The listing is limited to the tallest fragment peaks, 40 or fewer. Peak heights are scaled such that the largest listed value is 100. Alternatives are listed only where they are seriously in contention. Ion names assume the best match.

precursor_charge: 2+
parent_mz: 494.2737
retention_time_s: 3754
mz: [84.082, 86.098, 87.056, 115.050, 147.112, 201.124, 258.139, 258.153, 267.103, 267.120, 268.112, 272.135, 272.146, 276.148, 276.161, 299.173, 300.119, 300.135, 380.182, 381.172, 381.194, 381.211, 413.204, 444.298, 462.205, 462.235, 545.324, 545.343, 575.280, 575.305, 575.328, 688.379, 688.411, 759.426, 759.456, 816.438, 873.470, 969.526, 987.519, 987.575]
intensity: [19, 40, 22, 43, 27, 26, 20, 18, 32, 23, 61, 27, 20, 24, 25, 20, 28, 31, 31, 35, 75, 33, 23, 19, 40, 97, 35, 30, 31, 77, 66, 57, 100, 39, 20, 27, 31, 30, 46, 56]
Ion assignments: 147.112 y(1) +K | 276.161 y(2) +E | 462.235 y(3) +W | 575.328 y(4) +L | 688.411 y(5) +L | 759.426 y(6) +A | 816.438 y(7) +G | 873.470 y(8) +G | 115.050 b(2) +GG | 300.135 b(5) +GGA | 413.204 b(6) +L | 258.139 y(2)-H2O | 87.056 a(2) | 272.135 a(5) | 987.519 p | 299.173 int GGAL | 84.082 imm K-NH3 | 86.098 imm L/I
Suggested sequence: GGGGALLWEK
Reliability: 0.99
Mods: none; Elemental formula: C45H70N12O13; Monoisotopic mass: 986.5185 Da; Mass error: +14.5 ppm; Explained intensity: 47%; Bond coverage: 8 of 9; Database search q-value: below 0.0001; Source protein: Ribose-5-phosphate isomerase A (rpiA, A5VI94); Protein's organism: Limosilactobacillus reuteri; Precursor neutral mass: 986.533 Da

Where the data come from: Sample details: organism: Lactobacillus reuteri; strain: ATCC 23272; material: cell pellet; time: 60 h growth; medium: MRS broth, anaerobic. The protein sample was treated with trypsin for digestion. The measurements were made on TripleTOF 5600.